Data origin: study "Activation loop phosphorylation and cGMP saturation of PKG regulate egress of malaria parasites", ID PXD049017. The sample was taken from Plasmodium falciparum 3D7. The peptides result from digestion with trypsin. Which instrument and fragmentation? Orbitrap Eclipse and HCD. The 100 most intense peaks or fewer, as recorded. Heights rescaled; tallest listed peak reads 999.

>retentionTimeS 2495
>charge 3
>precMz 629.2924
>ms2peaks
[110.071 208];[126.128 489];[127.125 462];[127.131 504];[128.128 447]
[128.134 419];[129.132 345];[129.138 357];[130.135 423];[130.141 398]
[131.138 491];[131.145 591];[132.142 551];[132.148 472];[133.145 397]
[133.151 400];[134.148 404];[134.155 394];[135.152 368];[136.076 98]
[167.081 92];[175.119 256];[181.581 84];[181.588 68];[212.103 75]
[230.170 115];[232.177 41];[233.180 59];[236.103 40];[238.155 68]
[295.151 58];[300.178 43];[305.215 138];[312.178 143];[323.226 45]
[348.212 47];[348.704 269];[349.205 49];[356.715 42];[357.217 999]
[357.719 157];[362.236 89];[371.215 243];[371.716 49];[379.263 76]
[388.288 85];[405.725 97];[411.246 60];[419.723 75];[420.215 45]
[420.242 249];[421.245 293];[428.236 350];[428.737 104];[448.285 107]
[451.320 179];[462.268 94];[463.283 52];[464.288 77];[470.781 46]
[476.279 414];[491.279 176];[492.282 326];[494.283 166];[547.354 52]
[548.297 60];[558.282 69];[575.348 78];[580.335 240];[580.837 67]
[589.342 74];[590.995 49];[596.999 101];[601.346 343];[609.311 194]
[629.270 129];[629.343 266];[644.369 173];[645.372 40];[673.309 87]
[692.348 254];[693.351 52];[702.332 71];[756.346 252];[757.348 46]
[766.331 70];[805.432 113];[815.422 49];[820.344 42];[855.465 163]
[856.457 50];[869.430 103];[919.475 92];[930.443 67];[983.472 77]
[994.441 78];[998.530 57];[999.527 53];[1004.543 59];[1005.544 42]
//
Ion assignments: 175.119 = y(1), 312.178 = y(2), 411.246 = y(3), 558.282 = y(4), 673.309 = y(5), 820.344 = y(6), 362.236 = b(1), 476.279 = b(2), 575.348 = b(3), 295.151 = y(2)-NH3, 494.283 = y(4)-CH4SO, 609.311 = y(5)-CH4SO, 756.346 = y(6)-CH4SO, 869.430 = y(7)-CH4SO, 983.472 = y(8)-CH4SO, 644.369 = b(4)-H3PO4, 855.465 = b(6)-H3PO4, 448.285 = a(2), 547.354 = a(3), 110.071 = immonium H, 305.215 = tag ion, 126.128 = reporter ion, 127.125 = reporter ion, 127.131 = reporter ion, 128.128 = reporter ion, 128.134 = reporter ion, 129.132 = reporter ion, 129.138 = reporter ion, 130.135 = reporter ion, 130.141 = reporter ion, 131.138 = reporter ion, 131.145 = reporter ion, 132.142 = reporter ion, 132.148 = reporter ion, 133.145 = reporter ion, 133.151 = reporter ion, 134.148 = reporter ion, 134.155 = reporter ion, 135.152 = reporter ion, 645.372 = b(4)-H3PO4 iso1, 757.348 = y(6)-CH4SO iso1
Interpretation: (+304.21)-GNVS(+79.97)PNIM(+15.99)DM(+15.99)VHR (prob. 99%)
Chemical formula: C68[13C]7H126N21[15N]2O27PS2
Calculated monoisotopic mass: 1884.8548 Da
Error: +0.3 ppm
Cleavages seen: 9 of 12
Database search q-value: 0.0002
From protein: AP2 domain transcription factor AP2-EXP (PF3D7_1466400, Q8IKH2)
Position in protein: 465-477
Taxon: Plasmodium falciparum
Observed mass: 1884.855 Da
Order not shown by the fragments: S4-I7